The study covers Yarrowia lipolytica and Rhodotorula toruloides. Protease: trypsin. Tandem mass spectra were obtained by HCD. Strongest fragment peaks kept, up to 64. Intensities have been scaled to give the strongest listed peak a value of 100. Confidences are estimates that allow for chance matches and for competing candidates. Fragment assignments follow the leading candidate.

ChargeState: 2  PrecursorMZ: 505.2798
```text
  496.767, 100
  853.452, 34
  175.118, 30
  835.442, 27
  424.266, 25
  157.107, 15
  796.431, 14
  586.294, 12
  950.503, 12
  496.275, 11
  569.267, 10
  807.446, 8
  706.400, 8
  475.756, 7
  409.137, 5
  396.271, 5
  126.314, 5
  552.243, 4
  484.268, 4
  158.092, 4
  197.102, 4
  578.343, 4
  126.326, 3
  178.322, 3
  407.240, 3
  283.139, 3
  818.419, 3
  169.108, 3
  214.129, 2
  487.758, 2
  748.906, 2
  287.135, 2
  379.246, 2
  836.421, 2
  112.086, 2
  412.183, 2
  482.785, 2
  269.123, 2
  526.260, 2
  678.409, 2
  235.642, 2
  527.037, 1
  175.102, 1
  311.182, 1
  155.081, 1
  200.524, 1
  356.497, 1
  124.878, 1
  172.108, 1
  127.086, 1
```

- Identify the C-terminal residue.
  Arginine, written R.

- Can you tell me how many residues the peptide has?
  9 residues long.

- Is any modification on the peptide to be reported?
  None to report.

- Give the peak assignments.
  {"y1": 175.12, "y5": 586.29, "y7": 796.43, "y8": 853.45, "b2": 214.13, "b3": 311.18, "b4": 424.27, "b6": 578.34, "b7": 706.40, "b8": 835.44, "y1-H2O": 157.11, "y1-NH3": 158.09, "y2-NH3": 287.14, "y5-NH3": 569.27, "y8-NH3": 836.42, "b2-NH3": 197.10, "b4-NH3": 407.24, "b8-NH3": 818.42, "a4": 396.27, "a7": 678.41, "a8": 807.45, "p-H2O^2": 496.28, "p-NH3^2": 496.77, "internal GP-CO": 127.09, "internal GP": 155.08, "internal PGQ": 283.14, "internal PGQE": 412.18, "imm(R-NH3)": 112.09}

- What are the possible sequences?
  1. RGPLPGQER (0.99)

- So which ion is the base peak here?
  The m/z 496.767 peak is p-NH3^2, meaning the whole peptide after loss of ammonia.

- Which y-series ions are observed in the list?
  y1, y5, y7 and y8.

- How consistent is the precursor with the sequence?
  A theoretical m/z of 505.2805 puts the error at -1.4 ppm.

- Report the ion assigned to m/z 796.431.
  The signal at m/z 796.431 is annotated y7: the last 7 residues (PLPGQER), charge 1+.